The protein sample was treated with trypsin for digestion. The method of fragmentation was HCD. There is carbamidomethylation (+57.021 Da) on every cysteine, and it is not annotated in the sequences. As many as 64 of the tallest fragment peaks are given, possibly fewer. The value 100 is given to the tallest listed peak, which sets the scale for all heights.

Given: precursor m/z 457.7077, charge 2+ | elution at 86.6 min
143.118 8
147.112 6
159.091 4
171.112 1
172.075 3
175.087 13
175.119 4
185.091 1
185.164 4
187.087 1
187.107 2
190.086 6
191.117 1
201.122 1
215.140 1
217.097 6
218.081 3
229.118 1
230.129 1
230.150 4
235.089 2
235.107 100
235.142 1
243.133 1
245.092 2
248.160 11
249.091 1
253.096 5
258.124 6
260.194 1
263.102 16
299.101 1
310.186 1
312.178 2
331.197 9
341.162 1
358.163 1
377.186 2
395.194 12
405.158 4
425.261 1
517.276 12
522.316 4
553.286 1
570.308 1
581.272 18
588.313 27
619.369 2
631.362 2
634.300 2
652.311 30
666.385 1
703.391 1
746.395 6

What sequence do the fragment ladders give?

Precursor m/z = 457.7077, charge = 2+, neutral mass = 913.401 Da.

y series from the C-terminal end, starting value H2O + H+ (19.018):
y1 147.112: +128.094 = K
y2 248.160: +101.048 = T
y3 395.194: +147.034 = M(+15.99)
y4 581.272: +186.078 = W
y5 652.311: +71.039 = A
Last y -> MH+ (whole peptide): 262.10 = a gap that could be D + F, or M + M

Together the steps give [gap 262.10]AWM(+15.99)TK, with each open stretch written as its mass.

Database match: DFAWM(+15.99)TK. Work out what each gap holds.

DF accounts for the 262.10 gap (calc. 262.095).
Calculated mass 913.400 Da; observed 913.401 Da.

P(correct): 0.99
Identified fragments: 235.11 is a2 | 652.31 is y5 | 588.31 is y5-CH4SO | 581.27 is y4 | 263.10 is b2 | 517.28 is y4-CH4SO | 395.19 is y3 | 248.16 is y2 | 331.20 is y3-CH4SO | 258.12 is internal-AW | 147.11 is y1 | 405.16 is internal-AWM(+15.99) | 159.09 is immonium W | 230.15 is y2-H2O | 245.09 is b2-H2O | 377.19 is y3-H2O | 634.30 is y5-H2O | 249.09 is internal-M(+15.99)T | 230.13 is internal-AW-CO